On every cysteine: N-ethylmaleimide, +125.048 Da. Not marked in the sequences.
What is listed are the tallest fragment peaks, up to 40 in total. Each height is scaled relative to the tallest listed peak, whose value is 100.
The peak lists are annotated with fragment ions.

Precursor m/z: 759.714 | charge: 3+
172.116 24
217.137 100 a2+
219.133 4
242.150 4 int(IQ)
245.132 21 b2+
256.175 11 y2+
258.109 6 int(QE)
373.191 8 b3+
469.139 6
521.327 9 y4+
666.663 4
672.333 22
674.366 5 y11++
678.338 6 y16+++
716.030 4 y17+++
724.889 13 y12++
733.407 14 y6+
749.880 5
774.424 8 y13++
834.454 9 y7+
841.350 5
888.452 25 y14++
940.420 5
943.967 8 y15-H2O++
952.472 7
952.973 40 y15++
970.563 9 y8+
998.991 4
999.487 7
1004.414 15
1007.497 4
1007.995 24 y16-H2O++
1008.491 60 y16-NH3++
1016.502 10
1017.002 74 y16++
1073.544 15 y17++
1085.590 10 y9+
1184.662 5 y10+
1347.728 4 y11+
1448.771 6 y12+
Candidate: MIQECVTYVDK(+8.01)TPDK(+8.01)ETK(+8.01) - 0.99
Theoretical neutral mass: 2276.1131 Da; Explained intensity: 80%; Bonds covered: 14 of 17; Species: Drosophila melanogaster; Precursor neutral mass: 2276.120 Da; Order taken from the database: P13-D14, K15-E16, T17-K18

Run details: Organism: Drosophila melanogaster. Sample details: strain: S2R+; material: cells; silac mix: Hakai knockdown (heavy) vs lacZ control knockdown (light), forward. Proteins were subjected to digestion with trypsin. Acquisition: HCD on Q Exactive Plus.